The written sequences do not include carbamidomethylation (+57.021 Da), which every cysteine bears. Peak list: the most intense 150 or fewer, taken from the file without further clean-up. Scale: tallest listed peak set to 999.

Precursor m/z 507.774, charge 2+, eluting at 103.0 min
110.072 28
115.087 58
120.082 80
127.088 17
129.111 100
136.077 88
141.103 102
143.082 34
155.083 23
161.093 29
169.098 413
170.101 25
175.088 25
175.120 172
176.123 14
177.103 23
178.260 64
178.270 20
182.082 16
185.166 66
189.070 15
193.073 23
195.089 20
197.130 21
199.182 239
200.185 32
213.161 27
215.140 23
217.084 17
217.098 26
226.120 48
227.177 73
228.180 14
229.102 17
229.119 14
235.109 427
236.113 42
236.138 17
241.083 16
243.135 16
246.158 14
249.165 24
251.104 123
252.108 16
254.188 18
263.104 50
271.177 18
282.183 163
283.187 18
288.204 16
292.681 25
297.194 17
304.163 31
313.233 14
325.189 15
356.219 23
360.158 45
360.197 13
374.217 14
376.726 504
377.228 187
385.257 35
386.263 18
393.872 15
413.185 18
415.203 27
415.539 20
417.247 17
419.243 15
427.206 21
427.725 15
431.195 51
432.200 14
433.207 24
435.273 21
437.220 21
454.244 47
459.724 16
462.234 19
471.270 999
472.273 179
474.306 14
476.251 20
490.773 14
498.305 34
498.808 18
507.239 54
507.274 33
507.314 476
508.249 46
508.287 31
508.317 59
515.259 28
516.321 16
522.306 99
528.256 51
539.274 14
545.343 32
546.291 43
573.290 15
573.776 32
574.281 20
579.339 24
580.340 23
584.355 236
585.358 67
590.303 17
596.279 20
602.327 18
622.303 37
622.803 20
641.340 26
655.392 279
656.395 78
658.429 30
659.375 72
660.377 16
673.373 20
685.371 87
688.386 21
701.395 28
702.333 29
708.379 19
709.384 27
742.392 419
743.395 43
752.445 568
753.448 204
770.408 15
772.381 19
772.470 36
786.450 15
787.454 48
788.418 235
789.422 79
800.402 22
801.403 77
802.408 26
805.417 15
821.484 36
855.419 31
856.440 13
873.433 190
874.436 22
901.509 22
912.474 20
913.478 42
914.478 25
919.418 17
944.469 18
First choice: DFPAIPQAR
Estimated confidence: 99%
Elemental formula: C46H71N13O13 | Matched intensity: 51% | Bonds covered: 7 of 8 | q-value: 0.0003 | Protein's organism: Rhizobium etli | Observed mass: 1013.533 Da | Residues the ladder does not order: D1-F2
Annotated peaks:
y1	175.120
y2	246.158
y3	374.217
y4	471.270
y4^2+	236.138
y5	584.355
y5^2+	292.681
y6	655.392
y7	752.445
y7^2+	376.726
b2	263.104
b3	360.158
b4	431.195
y4-NH3	454.244
b4-H2O	413.185
a2	235.109
internal PA-CO	141.103
internal PA	169.098
internal PQ	226.120
internal PAI	282.183
immonium F	120.082
internal PA isotope	170.101
y1 isotope	176.123
a2 isotope	236.113
internal PAI isotope	283.187
y7^2+ isotope	377.228
b4 isotope	432.200
y4 isotope	472.273
y5 isotope	585.358
y6 isotope	656.395
y7 isotope	753.448
Probably mixed in: LIEIIEER, 2+, precursor 507.80. Ions: b2 227.177, y2 304.163, b3 356.219, y3 433.207, y4 546.291, y5 659.375, y6 788.418, y7 901.509

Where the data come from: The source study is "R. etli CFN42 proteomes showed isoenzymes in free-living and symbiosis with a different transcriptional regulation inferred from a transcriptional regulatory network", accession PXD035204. The sample was taken from Rhizobium etli CFN 42. Conditions of this sample: strain: CFN42; material: bacteroids from root nodules; setting: symbiosis with Phaseolus vulgaris; time: 18 days post-inoculation. Protein cleavage by trypsin. The instrument in this experiment was LTQ; ions were fragmented by HCD.